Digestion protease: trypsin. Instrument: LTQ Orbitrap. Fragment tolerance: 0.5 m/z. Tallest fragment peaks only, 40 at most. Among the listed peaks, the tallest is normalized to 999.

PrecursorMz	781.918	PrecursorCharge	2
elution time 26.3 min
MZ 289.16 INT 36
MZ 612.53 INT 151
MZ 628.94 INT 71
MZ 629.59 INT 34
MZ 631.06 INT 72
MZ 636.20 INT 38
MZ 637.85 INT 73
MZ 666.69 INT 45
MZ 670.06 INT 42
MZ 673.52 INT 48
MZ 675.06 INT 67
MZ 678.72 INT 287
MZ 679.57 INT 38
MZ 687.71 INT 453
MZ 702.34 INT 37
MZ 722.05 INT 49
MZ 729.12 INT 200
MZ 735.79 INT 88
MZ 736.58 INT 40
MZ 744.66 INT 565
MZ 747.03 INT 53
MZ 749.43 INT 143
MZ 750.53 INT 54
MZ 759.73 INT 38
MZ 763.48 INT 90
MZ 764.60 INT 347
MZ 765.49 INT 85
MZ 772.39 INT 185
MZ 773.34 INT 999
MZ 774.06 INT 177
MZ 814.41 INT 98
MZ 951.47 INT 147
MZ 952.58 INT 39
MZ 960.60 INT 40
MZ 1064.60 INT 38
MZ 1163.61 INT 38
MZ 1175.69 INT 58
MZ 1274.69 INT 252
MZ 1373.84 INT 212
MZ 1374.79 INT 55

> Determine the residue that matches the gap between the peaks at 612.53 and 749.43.
Gap: 136.90 | Match: histidine (H) | Residue mass: 137.06

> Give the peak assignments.
y3 at 289.16, b6 at 612.53, y14^2+ at 675.06, b14^2+ at 687.71, b15^2+ at 744.66, b7 at 749.43, b7 iso1 at 750.53, p-H2O^2+ at 773.34, y9 at 814.41, y10 at 951.47, y10 iso1 at 952.58, b9 at 960.60, y11 at 1064.60, y12 at 1163.61, b12 at 1175.69, b13 at 1274.69, b14 at 1373.84, b14 iso1 at 1374.79

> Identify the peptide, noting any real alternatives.
ITGQVLHPNGGTVVNG [very strong, 99%]

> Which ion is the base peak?
m/z: 773.34 | Ion: p-H2O^2+ | Description: the whole peptide after loss of water

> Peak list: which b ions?
b6, b7, b9, b12, b13, b14 and b15.

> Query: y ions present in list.
y3, y9, y10, y11, y12 and y14.